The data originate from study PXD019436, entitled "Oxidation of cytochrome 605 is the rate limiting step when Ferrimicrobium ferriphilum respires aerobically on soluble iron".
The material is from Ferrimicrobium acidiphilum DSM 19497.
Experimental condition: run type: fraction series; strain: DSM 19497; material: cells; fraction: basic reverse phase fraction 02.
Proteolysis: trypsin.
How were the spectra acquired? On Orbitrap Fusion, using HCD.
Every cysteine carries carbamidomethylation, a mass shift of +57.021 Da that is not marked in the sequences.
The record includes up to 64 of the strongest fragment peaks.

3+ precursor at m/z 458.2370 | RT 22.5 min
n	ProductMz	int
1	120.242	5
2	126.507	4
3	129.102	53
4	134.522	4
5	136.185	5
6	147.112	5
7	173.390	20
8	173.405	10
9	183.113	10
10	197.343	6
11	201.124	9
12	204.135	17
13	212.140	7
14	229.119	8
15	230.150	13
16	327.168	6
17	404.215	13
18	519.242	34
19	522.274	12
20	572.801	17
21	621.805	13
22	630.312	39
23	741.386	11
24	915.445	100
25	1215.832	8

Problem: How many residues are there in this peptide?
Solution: The peptide is 13 residues long.

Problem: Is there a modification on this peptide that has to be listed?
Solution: Yes, deamidation on N9.

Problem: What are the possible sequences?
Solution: LDTKPGEIN(+0.98)AEGK - 0.99

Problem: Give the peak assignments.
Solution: 129.102 (y1-H2O); 147.112 (y1); 201.124 (a2); 204.135 (y2); 212.140 (int. TK-H2O); 229.119 (b2); 230.150 (int. TK); 404.215 (y4); 519.242 (y5); 522.274 (y10 2+); 572.801 (y11 2+); 630.312 (y12 2+); 741.386 (b7); 915.445 (y9)

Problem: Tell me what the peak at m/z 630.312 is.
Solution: The peak at m/z 630.312 belongs to y12 2+, i.e. the last 12 residues (DTKPGEINAEGK), charge 2+.

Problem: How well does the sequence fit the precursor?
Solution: Computed m/z 458.2367, giving +0.7 ppm error.

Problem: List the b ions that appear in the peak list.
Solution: b2 and b7.